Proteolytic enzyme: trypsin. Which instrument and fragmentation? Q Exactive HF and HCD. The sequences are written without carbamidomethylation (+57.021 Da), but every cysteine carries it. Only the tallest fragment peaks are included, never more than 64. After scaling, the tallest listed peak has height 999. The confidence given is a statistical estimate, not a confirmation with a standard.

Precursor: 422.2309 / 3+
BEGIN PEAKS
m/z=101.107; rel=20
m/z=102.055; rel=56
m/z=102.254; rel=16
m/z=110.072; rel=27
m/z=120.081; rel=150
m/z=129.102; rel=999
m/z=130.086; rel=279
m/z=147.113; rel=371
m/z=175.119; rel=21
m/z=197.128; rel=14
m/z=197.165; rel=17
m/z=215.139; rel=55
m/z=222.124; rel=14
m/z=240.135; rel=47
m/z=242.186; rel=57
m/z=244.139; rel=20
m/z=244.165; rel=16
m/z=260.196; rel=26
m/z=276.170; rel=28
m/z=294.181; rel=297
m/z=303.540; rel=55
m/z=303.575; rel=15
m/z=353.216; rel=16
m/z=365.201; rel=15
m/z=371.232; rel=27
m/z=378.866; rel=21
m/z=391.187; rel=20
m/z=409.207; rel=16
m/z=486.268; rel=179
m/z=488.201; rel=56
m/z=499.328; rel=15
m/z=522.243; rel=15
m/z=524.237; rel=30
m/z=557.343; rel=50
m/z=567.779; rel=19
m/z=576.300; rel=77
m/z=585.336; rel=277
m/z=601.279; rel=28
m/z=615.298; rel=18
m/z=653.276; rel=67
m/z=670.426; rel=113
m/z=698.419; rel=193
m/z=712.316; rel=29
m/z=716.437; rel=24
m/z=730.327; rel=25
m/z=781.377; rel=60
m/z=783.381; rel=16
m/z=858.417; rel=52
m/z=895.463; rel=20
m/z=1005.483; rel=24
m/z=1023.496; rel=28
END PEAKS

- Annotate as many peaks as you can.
  Imm-K: 101.107
Imm-E: 102.055
Imm-F: 120.081
y1-18: 129.102
y1-17: 130.086
y1: 147.113
b2: 242.186
y2-18: 276.170
y2: 294.181
b3-18: 353.216
b3: 371.232
y6(2+): 391.187
y3: 409.207
internal KEN[+0.9840]D: 488.201
y4: 524.237
y9-17(2+): 567.779
y9(2+): 576.300
y5: 653.276
y6: 781.377
y8-18: 1005.483
y8: 1023.496

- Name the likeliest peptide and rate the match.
  IKEIKEN[+0.9840]DFK, probability 99%

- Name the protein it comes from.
  Asporin (ASPN, Q9BXN1), residues 114 to 123.

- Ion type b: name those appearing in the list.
  b2 and b3.